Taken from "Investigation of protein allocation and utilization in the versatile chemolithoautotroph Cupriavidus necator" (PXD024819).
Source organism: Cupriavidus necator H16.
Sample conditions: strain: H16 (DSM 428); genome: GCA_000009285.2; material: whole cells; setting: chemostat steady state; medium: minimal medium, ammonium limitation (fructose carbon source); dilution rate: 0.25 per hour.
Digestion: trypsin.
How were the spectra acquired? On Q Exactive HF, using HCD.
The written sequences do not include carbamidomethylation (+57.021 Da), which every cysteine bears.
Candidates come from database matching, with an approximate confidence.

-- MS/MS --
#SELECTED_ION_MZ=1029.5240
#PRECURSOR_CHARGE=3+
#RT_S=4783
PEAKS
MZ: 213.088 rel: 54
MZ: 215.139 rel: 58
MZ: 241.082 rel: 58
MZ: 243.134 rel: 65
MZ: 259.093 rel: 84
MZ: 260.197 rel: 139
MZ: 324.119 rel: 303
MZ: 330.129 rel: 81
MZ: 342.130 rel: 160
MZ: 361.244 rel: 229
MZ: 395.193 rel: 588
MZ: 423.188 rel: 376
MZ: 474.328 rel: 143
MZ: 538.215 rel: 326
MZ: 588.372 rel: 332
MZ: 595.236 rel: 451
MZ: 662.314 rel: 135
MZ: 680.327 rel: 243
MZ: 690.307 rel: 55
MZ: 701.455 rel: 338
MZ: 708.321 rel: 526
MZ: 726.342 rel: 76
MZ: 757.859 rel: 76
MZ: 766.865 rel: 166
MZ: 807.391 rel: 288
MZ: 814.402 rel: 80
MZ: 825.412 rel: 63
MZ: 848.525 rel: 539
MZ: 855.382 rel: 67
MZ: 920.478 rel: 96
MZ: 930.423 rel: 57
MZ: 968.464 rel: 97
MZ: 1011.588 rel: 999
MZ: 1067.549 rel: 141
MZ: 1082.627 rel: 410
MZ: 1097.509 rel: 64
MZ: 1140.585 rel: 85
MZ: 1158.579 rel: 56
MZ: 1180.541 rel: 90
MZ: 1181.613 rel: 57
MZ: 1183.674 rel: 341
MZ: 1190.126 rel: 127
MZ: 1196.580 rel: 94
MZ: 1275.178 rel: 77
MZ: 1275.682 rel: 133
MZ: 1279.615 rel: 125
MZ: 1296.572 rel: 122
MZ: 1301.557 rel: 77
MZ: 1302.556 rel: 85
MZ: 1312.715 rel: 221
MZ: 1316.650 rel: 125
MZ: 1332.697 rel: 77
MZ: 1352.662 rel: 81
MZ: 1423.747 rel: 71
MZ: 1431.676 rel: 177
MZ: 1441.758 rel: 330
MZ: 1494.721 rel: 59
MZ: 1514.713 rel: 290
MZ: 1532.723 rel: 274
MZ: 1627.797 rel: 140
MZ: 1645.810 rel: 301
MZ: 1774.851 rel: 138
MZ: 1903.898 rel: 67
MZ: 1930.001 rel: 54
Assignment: [-17.0265]-QPDVDGIVITHGTDTIEETAYFLNLTLK - 0.99
Error: +0.2 ppm
Protein match: Asparaginase (ansA, Q0KAG0)
Labelled peaks:
- int(PD), 213.088
- int(IT), 215.139
- int(EE-18), 241.082
- int(IE), 243.134
- int(EE), 259.093
- y2, 260.197
- b3, 324.119
- int(DVD), 330.129
- y3, 361.244
- a4, 395.193
- b4, 423.188
- y4, 474.328
- b5, 538.215
- y5, 588.372
- b6, 595.236
- a7, 680.327
- b7-18, 690.307
- y6, 701.455
- b7, 708.321
- b15-18^2, 757.859
- b15^2, 766.865
- b8, 807.391
- b16-18^2, 814.402
- y7, 848.525
- b9, 920.478
- y8, 1011.588
- y9, 1082.627
- y20^2, 1140.585
- b11, 1158.579
- y21-17^2, 1181.613
- y10, 1183.674
- y21^2, 1190.126
- y23^2, 1275.178
- y23^2 13C, 1275.682
- y11, 1312.715
- b13, 1316.650
- y24^2, 1332.697
- y12-18, 1423.747
- b14, 1431.676
- y12, 1441.758
- b15-18, 1514.713
- b15, 1532.723
- b16-18, 1627.797
- b16, 1645.810
- b17, 1774.851
- b18, 1903.898